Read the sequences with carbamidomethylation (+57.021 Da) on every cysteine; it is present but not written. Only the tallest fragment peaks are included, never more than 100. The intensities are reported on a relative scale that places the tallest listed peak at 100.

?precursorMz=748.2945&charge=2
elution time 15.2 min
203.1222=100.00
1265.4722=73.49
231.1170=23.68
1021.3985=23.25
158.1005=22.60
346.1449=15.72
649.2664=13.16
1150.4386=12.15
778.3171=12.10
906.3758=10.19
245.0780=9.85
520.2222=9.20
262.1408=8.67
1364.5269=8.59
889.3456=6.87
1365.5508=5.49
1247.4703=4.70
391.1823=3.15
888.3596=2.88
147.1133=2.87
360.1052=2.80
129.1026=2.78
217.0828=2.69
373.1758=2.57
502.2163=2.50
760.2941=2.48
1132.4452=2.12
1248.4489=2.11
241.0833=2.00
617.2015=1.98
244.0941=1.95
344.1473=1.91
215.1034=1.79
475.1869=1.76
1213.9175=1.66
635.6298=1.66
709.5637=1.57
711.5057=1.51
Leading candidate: MVDEDQEEEEDK, secure
Elemental formula: C58H90N14O30S
From protein: Complexin-4 (CPLX4, Q7Z7G2)
Position in protein: 109-120
Species: Homo sapiens
Observed mass: 1494.574 Da
Order not fixed by the main ion series: none
Identified fragments:
129.10,y1-H2O
147.11,y1
203.12,a2
215.10,int. VD
217.08,int. DE-CO
231.12,b2
244.09,int. DQ
245.08,int. DE
262.14,y2
344.15,int. VDE
346.14,b3
360.11,int. DED
373.18,y3-H2O
391.18,y3
475.19,b4
502.22,y4-H2O
520.22,y4
649.27,y5
760.29,y6-H2O
778.32,y6
888.36,y7-H2O
889.35,y7-NH3
906.38,y7
1021.40,y8
1132.45,y9-H2O
1150.44,y9
1247.47,y10-H2O
1248.45,y10-NH3
1265.47,y10
1364.53,y11

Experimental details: The origin of the sample is Homo sapiens. Digestion enzyme: trypsin. Fragment ions were generated by HCD.